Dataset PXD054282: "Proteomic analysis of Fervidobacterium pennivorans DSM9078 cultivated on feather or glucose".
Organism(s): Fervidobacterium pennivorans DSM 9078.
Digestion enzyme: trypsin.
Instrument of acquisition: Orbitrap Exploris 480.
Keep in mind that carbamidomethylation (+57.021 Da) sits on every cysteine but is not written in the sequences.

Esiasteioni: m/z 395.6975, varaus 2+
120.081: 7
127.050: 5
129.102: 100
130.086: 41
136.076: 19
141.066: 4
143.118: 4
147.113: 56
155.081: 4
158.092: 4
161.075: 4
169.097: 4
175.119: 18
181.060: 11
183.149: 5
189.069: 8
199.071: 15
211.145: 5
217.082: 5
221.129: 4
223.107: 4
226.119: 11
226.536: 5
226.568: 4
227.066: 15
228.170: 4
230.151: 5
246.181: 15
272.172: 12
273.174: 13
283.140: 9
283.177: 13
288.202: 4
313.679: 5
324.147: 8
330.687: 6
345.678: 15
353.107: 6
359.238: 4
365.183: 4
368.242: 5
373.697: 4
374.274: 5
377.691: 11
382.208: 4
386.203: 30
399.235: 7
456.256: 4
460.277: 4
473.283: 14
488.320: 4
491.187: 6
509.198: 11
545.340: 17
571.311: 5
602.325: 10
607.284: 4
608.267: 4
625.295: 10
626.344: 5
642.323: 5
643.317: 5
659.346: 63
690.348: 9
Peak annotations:
158.092 → y1-NH3
161.075 → a2
175.119 → y1
189.069 → b2
288.202 → y2
359.238 → y3
456.256 → y4-NH3
473.283 → y4
602.325 → y5
642.323 → y6-NH3
659.346 → y6
Matches:
1. MGENALR - 99%
Molecular formula: C31H55N11O11S | Monoisotopic mass: 789.3803 Da | Precursor mass error: +0.2 ppm | Intensity explained: 19% | Backbone bonds with an ion: 6 of 6 | Protein's organism: Fervidobacterium pennivorans | Observed mass: 789.380 Da | Order not fixed by the main ion series: none